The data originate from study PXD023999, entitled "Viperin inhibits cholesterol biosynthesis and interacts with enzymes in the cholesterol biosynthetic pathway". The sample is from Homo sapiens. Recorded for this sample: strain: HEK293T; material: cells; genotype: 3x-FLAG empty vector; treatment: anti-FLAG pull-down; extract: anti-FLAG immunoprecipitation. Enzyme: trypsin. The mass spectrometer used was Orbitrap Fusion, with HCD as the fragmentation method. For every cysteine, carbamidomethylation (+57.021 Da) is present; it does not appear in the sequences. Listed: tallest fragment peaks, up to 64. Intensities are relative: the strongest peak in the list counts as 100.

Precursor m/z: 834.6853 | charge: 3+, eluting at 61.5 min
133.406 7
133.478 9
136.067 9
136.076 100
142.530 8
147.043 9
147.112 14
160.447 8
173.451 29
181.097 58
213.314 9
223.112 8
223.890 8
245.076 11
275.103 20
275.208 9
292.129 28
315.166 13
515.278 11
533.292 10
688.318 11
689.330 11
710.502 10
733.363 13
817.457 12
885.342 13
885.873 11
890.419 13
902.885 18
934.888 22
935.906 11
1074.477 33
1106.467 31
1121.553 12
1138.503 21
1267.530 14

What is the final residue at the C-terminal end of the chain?
Lysine, written K.

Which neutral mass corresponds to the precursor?
The neutral mass is 2501.034 Da, from (m/z − 1.00728) × 3.

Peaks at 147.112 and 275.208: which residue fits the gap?
Gap 128.096: lysine (K), residue mass 128.095.

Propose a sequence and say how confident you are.
YQGDGIVEDEEETM[+15.9949]ENNEEKK
Probability correct: 0.99
Close rivals: none

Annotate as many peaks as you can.
mz,ion
136.08,Y immonium
147.11,y1+
245.08,ED internal
275.10,b2-NH3+
275.21,y2+
292.13,b2+
315.17,y5-H2O++
515.28,y4-H2O+
533.29,y4+
890.42,y7+
902.89,y15-CH4SO++
934.89,y15++
1106.47,b10+
1138.50,y9+